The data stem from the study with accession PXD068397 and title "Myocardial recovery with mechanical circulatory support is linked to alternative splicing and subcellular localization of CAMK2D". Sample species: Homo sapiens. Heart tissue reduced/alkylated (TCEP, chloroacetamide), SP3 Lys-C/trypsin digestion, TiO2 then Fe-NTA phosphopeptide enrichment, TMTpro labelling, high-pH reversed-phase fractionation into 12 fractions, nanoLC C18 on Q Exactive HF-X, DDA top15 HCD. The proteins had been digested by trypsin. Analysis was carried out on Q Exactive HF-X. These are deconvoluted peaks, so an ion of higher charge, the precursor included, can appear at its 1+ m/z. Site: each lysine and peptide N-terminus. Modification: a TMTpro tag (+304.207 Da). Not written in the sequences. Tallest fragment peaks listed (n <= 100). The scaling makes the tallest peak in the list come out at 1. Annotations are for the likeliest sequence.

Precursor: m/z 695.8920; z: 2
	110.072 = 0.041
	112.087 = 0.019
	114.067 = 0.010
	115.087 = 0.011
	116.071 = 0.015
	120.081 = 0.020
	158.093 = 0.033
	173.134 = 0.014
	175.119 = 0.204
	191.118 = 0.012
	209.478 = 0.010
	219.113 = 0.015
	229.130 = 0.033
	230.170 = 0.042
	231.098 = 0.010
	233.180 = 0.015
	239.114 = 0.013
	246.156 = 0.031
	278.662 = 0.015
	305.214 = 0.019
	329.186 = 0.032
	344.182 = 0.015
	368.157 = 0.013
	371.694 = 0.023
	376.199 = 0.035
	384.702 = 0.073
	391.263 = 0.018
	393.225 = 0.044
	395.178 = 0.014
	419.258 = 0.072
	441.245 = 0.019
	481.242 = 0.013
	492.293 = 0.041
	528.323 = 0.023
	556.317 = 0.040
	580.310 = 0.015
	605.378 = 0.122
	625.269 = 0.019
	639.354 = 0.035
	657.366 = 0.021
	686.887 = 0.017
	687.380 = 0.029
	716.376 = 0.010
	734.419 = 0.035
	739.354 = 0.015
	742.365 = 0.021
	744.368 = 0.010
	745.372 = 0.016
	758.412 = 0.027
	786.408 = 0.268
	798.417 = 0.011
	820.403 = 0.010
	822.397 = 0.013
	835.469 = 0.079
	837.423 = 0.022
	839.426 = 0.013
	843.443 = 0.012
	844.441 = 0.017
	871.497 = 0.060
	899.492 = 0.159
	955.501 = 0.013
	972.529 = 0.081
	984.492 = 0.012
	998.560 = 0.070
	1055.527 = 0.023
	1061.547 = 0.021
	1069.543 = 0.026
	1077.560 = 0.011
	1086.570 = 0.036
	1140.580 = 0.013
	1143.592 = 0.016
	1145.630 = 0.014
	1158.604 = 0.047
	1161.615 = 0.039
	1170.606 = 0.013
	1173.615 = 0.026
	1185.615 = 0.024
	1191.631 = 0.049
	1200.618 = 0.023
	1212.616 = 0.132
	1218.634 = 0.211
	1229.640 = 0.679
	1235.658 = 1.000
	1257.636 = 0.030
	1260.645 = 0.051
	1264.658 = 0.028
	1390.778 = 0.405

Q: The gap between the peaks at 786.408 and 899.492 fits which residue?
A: The gap is 113.084, which matches leucine or isoleucine (L/I), residue mass 113.084.

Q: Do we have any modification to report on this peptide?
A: No, there is none to report.

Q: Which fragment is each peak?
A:
mz,ion
175.119,y1 +R
246.156,y2 +A
393.225,y3 +F
492.293,y4 +V
605.378,y5 +I
734.419,y6 +E
835.469,y7 +T
972.529,y8 +H
419.258,b1 +N
556.317,b2 +H
657.366,b3 +T
786.408,b4 +E
899.492,b5 +I
998.560,b6 +V
1145.630,b7 +F
158.093,y1-NH3
229.130,y2-NH3
376.199,y3-NH3
955.501,y8-NH3
639.354,b3-H2O
384.702,b4-H2O++
441.245,b5-H2O++
391.263,a1
528.323,a2
758.412,a4
871.497,a5
686.887,parent-H2O++
687.380,parent-NH3++
1390.778,parent
344.182,int. TEI
368.157,int. HTE
481.242,int. HTEI
110.072,immonium H
112.087,immonium R-NH3
120.081,immonium F
305.214,intact tag

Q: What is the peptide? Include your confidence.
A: NHTEIVFAR
Estimated probability: 99%

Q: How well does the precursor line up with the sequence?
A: The calculated m/z comes out at 695.8917, for an error of +0.4 ppm.

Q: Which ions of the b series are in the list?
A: b1, b2, b3, b4, b5, b6 and b7.

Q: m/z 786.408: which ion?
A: The signal at m/z 786.408 is annotated b4: the first 4 residues (NHTE), charge 1+.